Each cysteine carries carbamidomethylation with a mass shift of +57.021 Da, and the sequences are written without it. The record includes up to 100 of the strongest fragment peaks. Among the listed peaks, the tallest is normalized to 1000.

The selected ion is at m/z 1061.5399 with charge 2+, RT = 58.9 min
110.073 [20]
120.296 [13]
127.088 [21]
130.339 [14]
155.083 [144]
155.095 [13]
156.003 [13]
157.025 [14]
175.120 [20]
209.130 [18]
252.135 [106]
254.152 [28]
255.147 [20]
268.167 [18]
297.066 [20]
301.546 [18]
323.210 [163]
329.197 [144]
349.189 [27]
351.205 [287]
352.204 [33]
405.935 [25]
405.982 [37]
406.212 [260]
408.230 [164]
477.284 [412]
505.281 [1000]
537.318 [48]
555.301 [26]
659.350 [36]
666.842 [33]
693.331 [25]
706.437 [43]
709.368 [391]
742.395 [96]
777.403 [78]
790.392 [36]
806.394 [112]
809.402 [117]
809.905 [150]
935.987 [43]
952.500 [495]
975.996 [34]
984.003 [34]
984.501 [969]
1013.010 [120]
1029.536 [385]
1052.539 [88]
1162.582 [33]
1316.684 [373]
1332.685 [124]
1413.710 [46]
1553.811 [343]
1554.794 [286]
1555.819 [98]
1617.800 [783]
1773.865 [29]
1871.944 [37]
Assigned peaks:
| m/z | ion |
|---|---|
| 175.120 | y1 |
| 329.197 | y3 |
| 709.368 | y7 |
| 1316.684 | y13 |
| 1617.800 | y16 |
| 809.402 | y16^2 |
| 984.501 | y20^2 |
| 1013.010 | y21^2 |
| 155.083 | b2 |
| 252.135 | b3 |
| 349.189 | b4 |
| 406.212 | b5 |
| 505.281 | b6 |
| 659.350 | b8 |
| 806.394 | b9 |
| 1413.710 | b15 |
| 255.147 | y2-17 |
| 777.403 | y16-64^2 |
| 952.500 | y20-64^2 |
| 975.996 | y20-17^2 |
| 742.395 | b9-64 |
| 127.088 | a2 |
| 477.284 | a6 |
| 1029.536 | prec-64^2 |
| 1052.539 | prec-18^2 |
| 254.152 | int PGV |
| 268.167 | int GPI |
| 351.205 | int PPGV |
| 408.230 | int PGVPG |
| 809.905 | y16^2 13C |
Assignment: PGPPGVPGM[Oxidation]PGPIGWPGPEGPR
Match confidence: confident, 99%
Mods: oxidation on M9 | Elemental formula: C97H144N26O26S | Intensity explained: 81% | Cleavages seen: 11 of 21 | Organism: Homo sapiens | Neutral mass: 2121.065 Da | Order not shown by the fragments: P7-G8, P10-W15, P16-E19, G20-P21

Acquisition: The sample was obtained from Homo sapiens. The proteins had been digested by trypsin. The spectra were recorded with HCD fragmentation.